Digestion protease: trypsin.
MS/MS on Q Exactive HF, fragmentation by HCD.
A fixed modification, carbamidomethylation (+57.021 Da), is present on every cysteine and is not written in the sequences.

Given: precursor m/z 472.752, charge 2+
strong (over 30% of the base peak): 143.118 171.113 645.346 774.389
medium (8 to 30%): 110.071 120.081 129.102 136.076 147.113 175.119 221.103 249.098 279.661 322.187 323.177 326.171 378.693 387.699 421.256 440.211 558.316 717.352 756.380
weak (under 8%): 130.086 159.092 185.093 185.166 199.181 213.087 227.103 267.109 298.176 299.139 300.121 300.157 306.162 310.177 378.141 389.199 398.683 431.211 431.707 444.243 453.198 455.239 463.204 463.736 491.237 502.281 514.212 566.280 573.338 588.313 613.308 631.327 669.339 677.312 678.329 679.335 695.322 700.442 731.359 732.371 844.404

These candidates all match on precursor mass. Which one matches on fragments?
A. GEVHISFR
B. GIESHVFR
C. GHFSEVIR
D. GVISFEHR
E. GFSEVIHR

Candidate B, GIESHVFR.

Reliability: high, 99%
Fragment matches:
175.119: y1
322.187: y2
421.256: y3
558.316: y4
279.661: y4++
645.346: y5
323.177: y5++
774.389: y6
387.699: y6++
444.243: y7++
171.113: b2
300.157: b3
756.380: y6-H2O
378.693: y6-H2O++
143.118: a2
110.071: imm. H
120.081: imm. F